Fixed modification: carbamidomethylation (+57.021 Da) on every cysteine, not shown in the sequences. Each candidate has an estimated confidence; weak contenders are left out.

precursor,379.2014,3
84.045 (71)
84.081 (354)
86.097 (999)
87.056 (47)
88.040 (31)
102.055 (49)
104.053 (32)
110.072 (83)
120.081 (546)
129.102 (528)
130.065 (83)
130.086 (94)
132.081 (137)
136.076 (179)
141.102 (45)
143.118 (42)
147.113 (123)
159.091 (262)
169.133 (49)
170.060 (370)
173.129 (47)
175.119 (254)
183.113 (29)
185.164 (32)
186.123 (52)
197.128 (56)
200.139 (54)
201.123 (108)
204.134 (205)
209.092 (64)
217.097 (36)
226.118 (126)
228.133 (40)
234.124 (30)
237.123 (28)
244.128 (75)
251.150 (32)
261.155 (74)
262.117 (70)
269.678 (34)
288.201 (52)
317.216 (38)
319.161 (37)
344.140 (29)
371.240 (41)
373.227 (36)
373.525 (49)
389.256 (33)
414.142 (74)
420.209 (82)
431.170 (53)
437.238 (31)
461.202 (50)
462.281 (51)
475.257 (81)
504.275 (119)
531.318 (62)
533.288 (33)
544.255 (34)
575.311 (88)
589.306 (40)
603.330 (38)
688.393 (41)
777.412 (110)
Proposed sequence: WFNLADKNK
P(correct): 0.99
Other possibilities: none found
Chemical formula: C53H78N14O14 | Error: +0.2 ppm | Matched intensity: 57% | Bond coverage: 7 of 8 | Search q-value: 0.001 | Observed mass: 1134.582 Da | Stretches of unproven order: F2-N3
Peak annotations: immonium K-NH3 84.081, immonium L/I 86.097, immonium N 87.056, immonium D 88.040, immonium F 120.081, y1-H2O 129.102, y1-NH3 130.086, y1 147.113, immonium W 159.091, internal-NL-CO 200.139, internal-NL 228.133, internal-FN-CO 234.124, y2-NH3 244.128, y2 261.155, internal-FN 262.117, y3-H2O 371.240, p-NH3+++ 373.525, y3 389.256, a3 420.209, b3-NH3 431.170, y8++ 475.257, y4 504.275, b4-NH3 544.255, y5 575.311, y6 688.393

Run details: For digestion, trypsin was used. Instrument and fragmentation method: Q Exactive HF-X, HCD.